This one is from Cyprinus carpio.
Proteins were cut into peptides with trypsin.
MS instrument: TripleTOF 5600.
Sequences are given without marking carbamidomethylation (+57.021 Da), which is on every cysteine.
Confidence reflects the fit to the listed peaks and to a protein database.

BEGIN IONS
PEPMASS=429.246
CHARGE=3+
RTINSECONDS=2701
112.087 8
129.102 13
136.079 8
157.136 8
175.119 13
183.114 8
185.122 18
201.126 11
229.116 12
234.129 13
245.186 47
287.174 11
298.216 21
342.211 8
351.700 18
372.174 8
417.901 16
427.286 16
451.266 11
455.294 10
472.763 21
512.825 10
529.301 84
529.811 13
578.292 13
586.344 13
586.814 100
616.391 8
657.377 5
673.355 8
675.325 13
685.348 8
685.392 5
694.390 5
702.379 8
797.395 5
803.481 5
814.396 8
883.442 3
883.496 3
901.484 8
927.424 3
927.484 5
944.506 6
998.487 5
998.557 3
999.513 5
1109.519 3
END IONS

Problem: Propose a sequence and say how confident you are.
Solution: IDLLEEELRR
Assignment confidence: 0.90

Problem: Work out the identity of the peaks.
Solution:
175.119  y1+
287.174  y4++
702.379  y5+
351.700  y5++
944.506  y7+
472.763  y7++
529.301  y8++
586.814  y9++
229.116  b2+
455.294  b4+
427.286  y3-NH3+
685.348  y5-NH3+
814.396  y6-NH3+
927.484  y7-NH3+
578.292  y9-NH3++
201.126  a2+
372.174  int(LEE)
112.087  R-NH3 immonium

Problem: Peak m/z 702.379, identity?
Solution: m/z: 702.379 | Ion: y5+ | Description: the last 5 residues (EELRR), charge 1+

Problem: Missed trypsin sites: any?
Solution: 1 altogether: after R9.

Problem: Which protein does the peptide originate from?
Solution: Desmoplakin a (dspa, A0A8C1SCN8), residues 1060 to 1069 (shared; other genes: 7).